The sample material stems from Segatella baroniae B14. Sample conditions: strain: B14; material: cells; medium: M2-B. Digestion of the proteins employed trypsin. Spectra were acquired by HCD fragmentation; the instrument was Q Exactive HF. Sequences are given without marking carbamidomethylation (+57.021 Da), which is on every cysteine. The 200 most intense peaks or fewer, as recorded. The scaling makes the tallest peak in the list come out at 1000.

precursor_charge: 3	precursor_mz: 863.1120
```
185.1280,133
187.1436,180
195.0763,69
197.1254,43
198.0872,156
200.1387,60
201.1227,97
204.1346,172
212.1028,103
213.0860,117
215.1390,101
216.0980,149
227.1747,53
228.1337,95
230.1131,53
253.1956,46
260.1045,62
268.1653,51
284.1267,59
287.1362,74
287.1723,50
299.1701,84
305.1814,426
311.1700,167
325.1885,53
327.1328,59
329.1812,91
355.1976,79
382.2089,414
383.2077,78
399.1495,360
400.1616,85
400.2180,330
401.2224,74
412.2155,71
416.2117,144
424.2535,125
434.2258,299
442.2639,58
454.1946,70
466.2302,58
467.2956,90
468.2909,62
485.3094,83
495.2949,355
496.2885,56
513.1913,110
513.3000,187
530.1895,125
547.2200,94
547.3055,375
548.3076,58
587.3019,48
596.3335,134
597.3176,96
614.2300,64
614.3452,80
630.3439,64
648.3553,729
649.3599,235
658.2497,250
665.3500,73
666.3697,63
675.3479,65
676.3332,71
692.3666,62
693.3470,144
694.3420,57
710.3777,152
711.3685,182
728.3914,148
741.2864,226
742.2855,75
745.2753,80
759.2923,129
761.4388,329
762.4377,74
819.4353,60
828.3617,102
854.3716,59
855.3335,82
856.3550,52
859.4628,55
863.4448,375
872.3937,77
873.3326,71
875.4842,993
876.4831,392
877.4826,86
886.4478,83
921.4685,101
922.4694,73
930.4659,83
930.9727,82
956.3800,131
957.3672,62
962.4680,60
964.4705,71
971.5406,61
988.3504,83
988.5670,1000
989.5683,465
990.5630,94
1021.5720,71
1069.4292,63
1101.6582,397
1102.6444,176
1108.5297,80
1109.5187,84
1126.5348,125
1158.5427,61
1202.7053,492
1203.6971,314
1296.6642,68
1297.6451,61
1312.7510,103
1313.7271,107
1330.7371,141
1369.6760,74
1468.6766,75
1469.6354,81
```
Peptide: ALNTITNPDADMQTLLNITLETGK
Confidence in the match: 0.99
Lower-ranked matches: none in contention
Formula: C110H187N29O40S | Mass error: -2.7 ppm | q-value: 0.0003 | Species: Segatella baroniae | Neutral mass: 2586.314 Da | Residues the ladder does not order: A1-L2, P8-D11, G23-K24
Identified fragments: 185.13 b2, 187.14 int TI-CO, 198.09 int NT-H2O, 200.14 int LN-CO, 204.13 y2, 212.10 int NP, 213.09 int PD, 215.14 int TI, 216.10 int NT, 227.17 int LL, 228.13 int LN, 230.11 int QT, 260.10 int MQ, 287.17 y3-H2O, 299.17 b3, 305.18 y3, 311.17 int LNT-H2O, 329.18 int LNT, 382.21 b4-H2O, 399.15 int PDAD, 400.22 b4, 401.22 b4 M+1, 416.21 y4-H2O, 434.23 y4, 442.26 int LNTI, 485.31 a5, 495.29 b5-H2O, 513.30 b5, 530.19 int PDADM, 547.31 y5, 548.31 y5 M+1, 596.33 b6-H2O, 597.32 b6-NH3, 614.35 b6, 630.34 y6-H2O, 648.36 y6, 649.36 y6 M+1, 658.25 int PDADMQ, 710.38 b7-H2O, 711.37 b7-NH3, 728.39 b7, 761.44 y7, 762.44 y7 M+1, 875.48 y8, 876.48 y8 M+1, 877.48 y8 M+2, 921.47 y17-H2O(2+), 930.47 y17(2+), 930.97 y17(2+) M+1, 971.54 y9-NH3, 988.57 y9, 989.57 y9 M+1, 990.56 y9 M+2, 1101.66 y10, 1108.53 b11-H2O, 1109.52 b11-NH3, 1126.53 b11, 1202.71 y11, 1312.75 y12-H2O, 1313.73 y12-NH3, 1330.74 y12, 1468.68 b14-H2O, 1469.64 b14-NH3